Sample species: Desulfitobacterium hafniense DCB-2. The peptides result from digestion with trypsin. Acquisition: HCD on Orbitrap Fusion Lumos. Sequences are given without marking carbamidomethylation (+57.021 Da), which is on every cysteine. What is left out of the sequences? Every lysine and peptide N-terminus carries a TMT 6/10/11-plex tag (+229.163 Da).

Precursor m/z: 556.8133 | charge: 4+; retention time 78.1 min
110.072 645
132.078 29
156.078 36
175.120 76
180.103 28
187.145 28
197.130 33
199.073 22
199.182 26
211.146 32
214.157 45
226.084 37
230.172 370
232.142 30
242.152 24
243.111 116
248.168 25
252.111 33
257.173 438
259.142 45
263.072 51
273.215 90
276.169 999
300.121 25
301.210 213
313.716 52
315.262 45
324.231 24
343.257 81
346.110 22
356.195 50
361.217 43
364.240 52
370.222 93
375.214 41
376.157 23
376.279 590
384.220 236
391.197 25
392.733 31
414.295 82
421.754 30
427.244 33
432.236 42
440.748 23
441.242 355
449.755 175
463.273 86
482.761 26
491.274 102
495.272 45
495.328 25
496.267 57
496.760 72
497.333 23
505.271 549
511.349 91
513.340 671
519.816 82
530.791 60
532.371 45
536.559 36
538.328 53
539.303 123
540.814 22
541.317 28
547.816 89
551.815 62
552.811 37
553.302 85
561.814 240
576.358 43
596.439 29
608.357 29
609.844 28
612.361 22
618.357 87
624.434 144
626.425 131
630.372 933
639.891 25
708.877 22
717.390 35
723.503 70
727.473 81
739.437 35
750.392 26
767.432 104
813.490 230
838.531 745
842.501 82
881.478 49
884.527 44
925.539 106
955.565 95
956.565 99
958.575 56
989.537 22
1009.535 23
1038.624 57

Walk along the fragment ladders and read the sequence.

For precursor m/z 556.8133 and charge 4+: neutral mass 2223.224 Da.

From a start of water plus a proton (19.018), the y ions read from the C-terminal end:
y1 376.279: +357.261 = K(+229.16)
y2 513.340: +137.061 = H
y3 626.425: +113.085 = L/I
y4 727.473: +101.048 = T
y5 842.501: +115.028 = D
y6 989.537: +147.036 = M(+15.99)
Mass difference, last y ion to MH+: 1234.69 = residues not identified by this step

The b ladder begins at 1.007 (a proton) and is read from the N-terminus:
b1 343.257: +342.250 = L/I with the terminal +229.16
b2 414.295: +71.038 = A
b4 630.372: +216.077 = possibly D + T, or E + S
b5 767.432: +137.060 = H
b6 881.478: +114.046 = N
b7 1009.535: +128.057 = Q

b 1009.535 plus y 989.537 differs from the neutral mass plus two protons by 226.17 = maybe L/I + L/I

So far the sequence reads LA[gap 216.077]HNQ[gap 226.17]M[+15.9949]DTLHK, with masses in place of the unread parts. I and L are not distinguished.

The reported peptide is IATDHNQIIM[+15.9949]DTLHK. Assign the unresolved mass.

TD accounts for the 216.077 gap (calc. 216.075).
II accounts for the 226.17 gap (calc. 226.168).
The peptide's calculated mass is 2223.209 Da.

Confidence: near certain
Peaks accounted for: 630.37 is b4 | 513.34 is y2 | 110.07 is imm(H) | 376.28 is y1 | 505.27 is b7++ | 257.17 is y2++ | 230.17 is whole tag | 441.24 is b6++ | 561.81 is b8++ | 384.22 is b5++ | 626.43 is y3 | 243.11 is internal-NQ | 925.54 is y6-CH4SO | 767.43 is b5 | 618.36 is b9++ | 463.27 is y6-CH4SO++ | 553.30 is b8-NH3++ | 414.30 is b2 | 519.82 is y7-CH4SO++ | 842.50 is y5 | 343.26 is b1 | 727.47 is y4 | 496.76 is b7-NH3++ | 551.82 is y7++ | 496.27 is b7-H2O++ | 1038.62 is y7-CH4SO | 364.24 is y4++ | 313.72 is y3++ | 263.07 is internal-M[+15.9949]D | 356.20 is internal-NQI | 881.48 is b6 | 495.27 is y6++ | 214.16 is internal-QI-CO | 315.26 is a1 | 576.36 is y8-CH4SO++ | 432.24 is b6-H2O++ | 375.21 is b5-H2O++ | 552.81 is b8-H2O++ | 739.44 is a5 | 252.11 is internal-HN | 421.75 is y5++ | 608.36 is y8++ | 609.84 is b9-NH3++ | 495.33 is y2-H2O | 242.15 is internal-QI | 1009.54 is b7 | 497.33 is b3-H2O | 376.16 is internal-IM[+15.9949]D | 989.54 is y6 | 612.36 is b4-H2O | 540.81 is p-CH4SO++++